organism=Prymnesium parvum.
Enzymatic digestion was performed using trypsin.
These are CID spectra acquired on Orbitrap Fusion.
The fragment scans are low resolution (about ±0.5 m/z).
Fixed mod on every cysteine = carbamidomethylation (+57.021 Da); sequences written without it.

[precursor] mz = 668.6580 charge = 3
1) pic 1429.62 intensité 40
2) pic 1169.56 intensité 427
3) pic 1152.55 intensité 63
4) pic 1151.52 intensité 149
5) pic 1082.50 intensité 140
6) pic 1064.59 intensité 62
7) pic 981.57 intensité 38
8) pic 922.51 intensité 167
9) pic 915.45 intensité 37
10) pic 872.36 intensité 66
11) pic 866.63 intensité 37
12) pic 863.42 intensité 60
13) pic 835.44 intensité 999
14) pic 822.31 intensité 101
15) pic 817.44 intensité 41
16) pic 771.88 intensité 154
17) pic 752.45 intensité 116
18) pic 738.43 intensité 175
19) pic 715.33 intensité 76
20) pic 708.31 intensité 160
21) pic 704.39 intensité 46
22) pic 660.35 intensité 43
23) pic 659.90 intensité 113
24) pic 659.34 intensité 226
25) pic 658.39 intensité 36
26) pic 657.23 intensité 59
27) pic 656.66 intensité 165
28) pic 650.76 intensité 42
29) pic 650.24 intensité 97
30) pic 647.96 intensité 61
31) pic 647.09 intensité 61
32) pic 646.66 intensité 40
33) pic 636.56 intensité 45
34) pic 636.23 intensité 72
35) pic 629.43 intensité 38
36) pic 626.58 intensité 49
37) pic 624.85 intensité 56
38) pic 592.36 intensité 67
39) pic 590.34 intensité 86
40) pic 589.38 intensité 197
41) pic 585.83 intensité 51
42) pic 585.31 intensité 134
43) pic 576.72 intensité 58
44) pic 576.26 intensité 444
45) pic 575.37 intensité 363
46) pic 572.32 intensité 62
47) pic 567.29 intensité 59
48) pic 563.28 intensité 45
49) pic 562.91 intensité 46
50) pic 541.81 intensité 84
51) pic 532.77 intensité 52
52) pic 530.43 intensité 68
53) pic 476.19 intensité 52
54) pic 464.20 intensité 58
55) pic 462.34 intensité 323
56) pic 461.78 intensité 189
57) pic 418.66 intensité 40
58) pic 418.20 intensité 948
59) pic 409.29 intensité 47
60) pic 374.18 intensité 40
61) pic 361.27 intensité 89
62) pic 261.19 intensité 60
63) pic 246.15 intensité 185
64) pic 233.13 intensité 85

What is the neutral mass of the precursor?
2002.952 Da, the result of (m/z minus 1.00728) times 3.

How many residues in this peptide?
It contains 17 residues.

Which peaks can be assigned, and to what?
233.13 -> a2, 246.15 -> y2, 261.19 -> b2, 361.27 -> y3, 418.20 -> y7^2+, 461.78 -> y8^2+, 462.34 -> y4, 476.19 -> b4, 532.77 -> b9-18^2+, 541.81 -> b9^2+, 572.32 -> b5-17, 575.37 -> y5, 576.26 -> b10-18^2+, 585.31 -> b10^2+, 589.38 -> b5, 590.34 -> b5 isotope, 624.85 -> b11-18^2+, 708.31 -> y12^2+, 715.33 -> b12^2+, 738.43 -> y6, 752.45 -> b6, 771.88 -> b13^2+, 817.44 -> y7-18, 822.31 -> b14^2+ or y14^2+, 835.44 -> y7, 863.42 -> y15-18^2+, 866.63 -> b7, 872.36 -> y15^2+, 915.45 -> b16^2+, 922.51 -> y8, 981.57 -> b8, 1064.59 -> b9-18, 1082.50 -> b9, 1151.52 -> b10-18, 1169.56 -> b10, 1429.62 -> b12

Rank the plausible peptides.
IFTNLYNDTSPYLTDAR (very high)

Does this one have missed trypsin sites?
Zero missed sites.

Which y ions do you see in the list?
y2, y3, y4, y5, y6, y7, y8, y12 and y15.

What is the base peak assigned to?
The m/z 835.44 peak is y7, meaning the last 7 residues (PYLTDAR), charge 1+.

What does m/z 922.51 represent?
The peak at m/z 922.51 is assigned to y8, which represents the last 8 residues (SPYLTDAR), charge 1+.